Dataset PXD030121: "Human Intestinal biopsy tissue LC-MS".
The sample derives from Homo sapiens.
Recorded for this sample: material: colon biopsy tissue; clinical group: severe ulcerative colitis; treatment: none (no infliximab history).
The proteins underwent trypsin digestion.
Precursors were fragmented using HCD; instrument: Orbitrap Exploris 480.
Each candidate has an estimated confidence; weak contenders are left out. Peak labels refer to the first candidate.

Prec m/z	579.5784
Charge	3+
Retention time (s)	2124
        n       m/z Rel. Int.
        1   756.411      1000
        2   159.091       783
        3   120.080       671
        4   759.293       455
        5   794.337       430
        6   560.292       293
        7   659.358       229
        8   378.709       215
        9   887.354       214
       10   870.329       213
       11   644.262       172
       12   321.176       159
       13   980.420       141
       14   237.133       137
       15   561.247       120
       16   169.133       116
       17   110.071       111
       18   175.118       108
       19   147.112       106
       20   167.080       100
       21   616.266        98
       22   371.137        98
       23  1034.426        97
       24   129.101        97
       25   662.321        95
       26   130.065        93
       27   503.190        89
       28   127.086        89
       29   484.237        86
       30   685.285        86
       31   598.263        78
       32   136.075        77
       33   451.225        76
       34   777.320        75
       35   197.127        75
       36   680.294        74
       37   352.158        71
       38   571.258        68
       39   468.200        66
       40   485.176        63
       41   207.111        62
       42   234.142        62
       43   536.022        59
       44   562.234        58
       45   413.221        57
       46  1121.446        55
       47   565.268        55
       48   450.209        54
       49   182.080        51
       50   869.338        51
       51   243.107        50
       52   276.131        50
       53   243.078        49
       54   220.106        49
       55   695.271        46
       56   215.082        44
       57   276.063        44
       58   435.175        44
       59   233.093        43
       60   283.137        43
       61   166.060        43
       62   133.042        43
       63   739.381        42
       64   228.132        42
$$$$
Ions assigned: y1+ +K = 147.112; y2+ +S = 234.142; y3+ +S = 321.176; y4+ +Y = 484.237; y5+ +C[+57.0215] = 644.262; y6+ +D = 759.293; y7+ +Q = 887.354; y8+ +F = 1034.426; y9+ +S = 1121.446; b4+ = 503.190; b5+ +L = 616.266; y1-H2O+ = 129.101; y7-H2O+ = 869.338; y7-NH3+ = 870.329; y7-H2O++ = 435.175; b2-H2O+ = 243.078; b3-H2O+ = 371.137; b4-H2O+ = 485.176; b5-H2O+ = 598.263; b6-H2O+ = 685.285; a2+ = 233.093; immonium F = 120.080; immonium C(cam) = 133.042; immonium Y = 136.075
Interpretation: EMQNLSFQDC[+57.0215]YSSK (prob. 99%)
Mods: carbamidomethylation on C10
Formula: C72H109N19O27S2
Theoretical neutral mass: 1735.7182 Da
Backbone bonds with an ion: 10 of 13
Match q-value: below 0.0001
Protein match: Enoyl-CoA hydratase, mitochondrial (ECHS1, P30084)
Location: 102-115
Precursor neutral mass: 1735.713 Da
Likely also present: VHDVNDNWPVFTHR/3 at m/z 579.28, with y1+ = 175.118; b2+ = 237.133; b3+ = 352.158; y3+ = 413.221; b4+ = 451.225; y4+ = 560.292; b5+ = 565.268; y5+ = 659.358; b6+ = 680.294; y6+ = 756.411; b7+ = 794.337; b8+ = 980.420